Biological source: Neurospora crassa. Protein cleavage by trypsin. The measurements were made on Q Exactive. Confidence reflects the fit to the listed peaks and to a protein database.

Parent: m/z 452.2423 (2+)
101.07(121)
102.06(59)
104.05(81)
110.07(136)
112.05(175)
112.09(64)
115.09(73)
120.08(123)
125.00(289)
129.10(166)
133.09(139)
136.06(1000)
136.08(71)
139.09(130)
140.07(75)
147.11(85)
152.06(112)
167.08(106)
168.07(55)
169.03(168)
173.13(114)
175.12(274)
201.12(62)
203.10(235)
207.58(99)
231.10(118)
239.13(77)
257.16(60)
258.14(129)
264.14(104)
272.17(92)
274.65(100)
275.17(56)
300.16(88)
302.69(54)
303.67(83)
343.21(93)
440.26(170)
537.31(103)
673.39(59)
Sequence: TEIDAVQK
Estimated confidence: 90%
Theoretical neutral mass: 902.4709 Da | Bond coverage: 3 of 7 | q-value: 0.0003 | Protein match: Eukaryotic translation initiation factor 3 subunit D (NCU07380, Q7S2I2) | Taxon: Neurospora crassa
Peak labels:
101.07  imm(Q)
102.06  imm(E)
129.10  y1-H2O
147.11  y1
203.10  a2
231.10  b2
257.16  y2-H2O
258.14  y2-NH3
275.17  y2
673.39  y6